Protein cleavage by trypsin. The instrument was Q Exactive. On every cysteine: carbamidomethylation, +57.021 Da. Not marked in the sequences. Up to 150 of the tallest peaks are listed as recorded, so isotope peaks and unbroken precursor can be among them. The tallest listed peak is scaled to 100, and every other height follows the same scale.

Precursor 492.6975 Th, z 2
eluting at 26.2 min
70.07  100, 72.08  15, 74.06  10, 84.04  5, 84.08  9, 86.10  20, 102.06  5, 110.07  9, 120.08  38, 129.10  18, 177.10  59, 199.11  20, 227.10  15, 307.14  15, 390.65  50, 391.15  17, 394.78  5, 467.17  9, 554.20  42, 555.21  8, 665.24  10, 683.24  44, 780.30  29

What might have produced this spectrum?
GFPESCCK
Confidence in the match: 99%

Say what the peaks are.
307.14: y2 | 467.17: y3 | 554.20: y4 | 683.24: y5 | 780.30: y6 | 390.65: y6++ | 129.10: y1-H2O | 665.24: y5-H2O | 177.10: a2 | 199.11: internal PE-CO | 227.10: internal PE | 70.07: P immonium | 84.04: E-H2O immonium | 84.08: K-NH3 immonium | 102.06: E immonium | 120.08: F immonium | 391.15: y6++ 13C | 555.21: y4 13C

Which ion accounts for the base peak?
The annotation at m/z 70.07 is P immonium, which stands for the immonium ion of proline.

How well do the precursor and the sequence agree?
Compared with the calculated m/z (492.6993), the error amounts to -3.7 ppm.